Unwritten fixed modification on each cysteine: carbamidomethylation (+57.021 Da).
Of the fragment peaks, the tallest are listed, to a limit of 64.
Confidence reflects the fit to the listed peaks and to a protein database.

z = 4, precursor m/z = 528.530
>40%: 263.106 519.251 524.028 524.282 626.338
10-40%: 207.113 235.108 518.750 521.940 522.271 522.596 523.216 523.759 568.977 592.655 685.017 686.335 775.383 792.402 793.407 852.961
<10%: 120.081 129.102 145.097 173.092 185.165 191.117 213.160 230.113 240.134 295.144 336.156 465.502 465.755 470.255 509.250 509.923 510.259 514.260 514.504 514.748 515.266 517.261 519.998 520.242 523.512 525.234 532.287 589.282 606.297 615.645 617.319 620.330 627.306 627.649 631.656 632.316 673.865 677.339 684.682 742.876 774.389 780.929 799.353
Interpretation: SFTAGSTLIQHQRIHTGEK
Certainty: good, 90%
PTMs: none
Elemental formula: C91H147N29O29
Explained intensity: 48%
Precursor neutral mass: 2110.091 Da
Order taken from the database: S1-F2, G5-S6, T7-L8, I9-K19
Assigned peaks: y11^2+ (673.87), y13^2+ (780.93), y15^2+ (852.96), y15^3+ (568.98), y16^3+ (592.66), y17^3+ (626.34), b2 (235.11), b3 (336.16), y1-H2O (129.10), a2 (207.11), prec-H2O^4+ (524.03), internal TA-CO (145.10), internal TA (173.09), internal TAG (230.11), immonium F (120.08), prec-H2O^4+ 13C (524.28)

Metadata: Sample conditions: run type: standard. Fragmentation type: HCD. The sample consists of synthetic peptides.